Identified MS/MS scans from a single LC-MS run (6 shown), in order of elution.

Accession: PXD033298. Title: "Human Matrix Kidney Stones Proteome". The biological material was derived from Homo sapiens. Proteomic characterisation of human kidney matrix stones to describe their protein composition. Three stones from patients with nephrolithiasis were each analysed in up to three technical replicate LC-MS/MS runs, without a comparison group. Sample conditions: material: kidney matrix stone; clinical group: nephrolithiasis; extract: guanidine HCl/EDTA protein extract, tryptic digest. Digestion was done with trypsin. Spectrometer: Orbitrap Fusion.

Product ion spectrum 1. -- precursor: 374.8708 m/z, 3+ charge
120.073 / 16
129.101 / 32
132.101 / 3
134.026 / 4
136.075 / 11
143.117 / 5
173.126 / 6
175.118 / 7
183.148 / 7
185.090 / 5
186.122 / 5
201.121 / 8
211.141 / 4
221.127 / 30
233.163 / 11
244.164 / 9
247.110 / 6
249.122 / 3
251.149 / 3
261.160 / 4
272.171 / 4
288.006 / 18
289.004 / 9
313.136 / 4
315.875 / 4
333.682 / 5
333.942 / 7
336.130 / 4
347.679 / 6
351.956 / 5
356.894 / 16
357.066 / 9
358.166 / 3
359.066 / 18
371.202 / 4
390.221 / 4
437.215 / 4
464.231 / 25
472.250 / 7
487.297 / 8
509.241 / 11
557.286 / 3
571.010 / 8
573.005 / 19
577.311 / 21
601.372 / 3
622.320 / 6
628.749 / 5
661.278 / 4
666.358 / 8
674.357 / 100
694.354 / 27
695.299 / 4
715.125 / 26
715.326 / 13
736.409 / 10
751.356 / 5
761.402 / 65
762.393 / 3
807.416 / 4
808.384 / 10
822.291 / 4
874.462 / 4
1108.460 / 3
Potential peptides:
1) TFISPIKC[+58.0055]R: high, 90%
Neutral mass: 1121.591 Da
Peak annotations: 175.118 (y1+ +R), 336.130 (y2+ +C[+58.0055]), 464.231 (y3+ +K), 577.311 (y4+ +I), 674.357 (y5+ +P), 761.402 (y6+ +S), 249.122 (b2+ +TF), 221.127 (a2+)

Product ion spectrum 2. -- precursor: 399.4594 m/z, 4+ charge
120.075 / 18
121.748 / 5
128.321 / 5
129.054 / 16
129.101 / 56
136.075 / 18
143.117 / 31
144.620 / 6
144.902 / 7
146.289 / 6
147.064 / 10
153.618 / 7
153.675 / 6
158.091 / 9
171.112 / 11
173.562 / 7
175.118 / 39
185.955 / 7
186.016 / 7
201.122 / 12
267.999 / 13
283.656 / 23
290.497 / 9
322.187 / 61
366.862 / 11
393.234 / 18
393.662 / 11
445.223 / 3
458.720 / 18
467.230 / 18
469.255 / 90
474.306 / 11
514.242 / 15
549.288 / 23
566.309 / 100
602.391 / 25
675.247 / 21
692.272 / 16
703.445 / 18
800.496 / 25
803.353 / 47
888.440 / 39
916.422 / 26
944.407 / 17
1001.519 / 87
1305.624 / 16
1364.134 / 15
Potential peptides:
1) IKNQRDC[+58.0055]IPFFR: high, 90%
Neutral mass: 1593.808 Da
Peak annotations: 175.118 (y1+ +R), 322.187 (y2+ +F), 469.255 (y3+ +F), 566.309 (y4+ +P), 283.656 (y4++), 916.422 (b7+), 458.720 (b7++), 158.091 (y1-NH3+), 549.288 (y4-NH3+)

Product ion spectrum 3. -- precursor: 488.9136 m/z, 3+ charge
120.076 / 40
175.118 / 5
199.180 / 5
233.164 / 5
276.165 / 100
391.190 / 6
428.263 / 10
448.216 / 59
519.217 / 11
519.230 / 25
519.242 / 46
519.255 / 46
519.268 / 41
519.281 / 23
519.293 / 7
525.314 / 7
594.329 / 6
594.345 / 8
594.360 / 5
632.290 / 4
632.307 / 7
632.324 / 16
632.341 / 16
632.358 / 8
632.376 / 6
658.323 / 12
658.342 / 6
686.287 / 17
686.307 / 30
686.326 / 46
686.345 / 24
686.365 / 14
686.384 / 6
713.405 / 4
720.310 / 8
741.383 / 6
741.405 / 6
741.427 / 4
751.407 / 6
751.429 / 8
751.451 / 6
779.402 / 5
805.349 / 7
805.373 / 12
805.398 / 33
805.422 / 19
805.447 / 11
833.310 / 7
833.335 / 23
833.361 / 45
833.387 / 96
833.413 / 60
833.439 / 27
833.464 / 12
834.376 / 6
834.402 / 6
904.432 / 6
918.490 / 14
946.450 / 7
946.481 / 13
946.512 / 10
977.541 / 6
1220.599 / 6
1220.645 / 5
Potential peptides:
1) SARIPC[+58.0055]FLAGDTR: high, 90%
Neutral mass: 1463.719 Da
Peak annotations: 175.118 (y1+ +R), 276.165 (y2+ +T), 391.190 (y3+ +D), 448.216 (y4+ +G), 519.255 (y5+ +A), 632.341 (y6+ +L), 779.402 (y7+ +F), 519.242 (y9++ +PC[+58.0055]), 428.263 (b4+), 525.314 (b5+ +P), 686.326 (b6+ +C[+58.0055]), 833.387 (b7+ +F), 946.481 (b8+ +L), 805.398 (a7+), 918.490 (a8+), 519.230 (internal-IPC[+58.0055]F)

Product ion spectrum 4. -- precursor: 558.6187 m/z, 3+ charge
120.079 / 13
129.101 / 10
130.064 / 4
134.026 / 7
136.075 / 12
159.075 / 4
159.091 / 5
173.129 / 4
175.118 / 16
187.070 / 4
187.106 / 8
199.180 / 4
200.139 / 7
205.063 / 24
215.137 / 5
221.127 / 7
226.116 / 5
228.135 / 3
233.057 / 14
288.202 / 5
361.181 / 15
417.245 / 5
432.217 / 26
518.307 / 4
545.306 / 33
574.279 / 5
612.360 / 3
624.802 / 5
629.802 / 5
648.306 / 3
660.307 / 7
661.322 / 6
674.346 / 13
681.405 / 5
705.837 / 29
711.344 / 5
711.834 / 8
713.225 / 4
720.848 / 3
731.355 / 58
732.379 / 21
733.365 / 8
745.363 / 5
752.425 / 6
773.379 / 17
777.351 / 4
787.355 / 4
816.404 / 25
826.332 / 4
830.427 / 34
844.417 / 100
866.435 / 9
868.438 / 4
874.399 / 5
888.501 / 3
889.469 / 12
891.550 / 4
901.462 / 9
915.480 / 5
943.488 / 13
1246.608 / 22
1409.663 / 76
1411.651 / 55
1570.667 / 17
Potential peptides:
1) ARVVWC[+58.0055]AVGEQELR: high, 90%
Neutral mass: 1672.834 Da
Peak annotations: 175.118 (y1+ +R), 288.202 (y2+ +L), 417.245 (y3+ +E), 545.306 (y4+ +Q), 674.346 (y5+ +E), 731.355 (y6+ +G), 830.427 (y7+ +V), 901.462 (y8+ +A), 612.360 (b5+), 773.379 (b6+ +C[+58.0055]), 844.417 (b7+ +A), 943.488 (b8+ +V), 915.480 (a8+), 228.135 (internal-AVG), 159.091 (immonium W)

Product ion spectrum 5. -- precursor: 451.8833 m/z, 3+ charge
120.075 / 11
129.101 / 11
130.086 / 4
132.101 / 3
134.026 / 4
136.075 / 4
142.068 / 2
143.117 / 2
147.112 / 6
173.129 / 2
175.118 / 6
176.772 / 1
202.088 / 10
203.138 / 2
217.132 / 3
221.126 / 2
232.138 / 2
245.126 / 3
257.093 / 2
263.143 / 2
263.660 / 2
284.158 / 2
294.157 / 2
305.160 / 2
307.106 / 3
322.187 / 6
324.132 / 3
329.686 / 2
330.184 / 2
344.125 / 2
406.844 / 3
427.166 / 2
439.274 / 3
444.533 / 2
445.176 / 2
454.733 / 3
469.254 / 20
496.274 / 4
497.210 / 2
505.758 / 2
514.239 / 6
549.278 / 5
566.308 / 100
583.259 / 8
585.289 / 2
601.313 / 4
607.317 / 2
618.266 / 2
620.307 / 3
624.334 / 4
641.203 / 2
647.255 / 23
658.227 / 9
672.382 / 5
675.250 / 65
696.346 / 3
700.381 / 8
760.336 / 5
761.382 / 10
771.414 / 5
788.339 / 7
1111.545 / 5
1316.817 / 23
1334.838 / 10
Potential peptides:
1) NQRDC[+58.0055]IPFFR: high, 90%
Neutral mass: 1352.628 Da
Peak annotations: 175.118 (y1+ +R), 322.187 (y2+ +F), 469.254 (y3+ +F), 566.308 (y4+ +P), 1111.545 (y8+), 620.307 (y9++ +Q), 514.239 (b4+), 675.250 (b5+ +C[+58.0055]), 788.339 (b6+ +I), 305.160 (y2-NH3+), 549.278 (y4-NH3+), 497.210 (b4-NH3+), 658.227 (b5-NH3+), 647.255 (a5+), 760.336 (a6+), 217.132 (internal-PF-CO), 245.126 (internal-PF)

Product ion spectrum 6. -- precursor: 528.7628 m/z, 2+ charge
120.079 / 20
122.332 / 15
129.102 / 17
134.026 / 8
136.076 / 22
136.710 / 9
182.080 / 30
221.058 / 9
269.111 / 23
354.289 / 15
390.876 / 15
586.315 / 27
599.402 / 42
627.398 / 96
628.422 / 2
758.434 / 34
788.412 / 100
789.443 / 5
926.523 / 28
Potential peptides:
1) RLPFIC[+58.0055]SY: high, 90%
Neutral mass: 1055.511 Da
Peak annotations: 182.080 (y1+ +Y), 269.111 (y2+ +S), 627.398 (b5+), 788.412 (b6+ +C[+58.0055]), 599.402 (a5+), 120.079 (immonium F), 136.076 (immonium Y)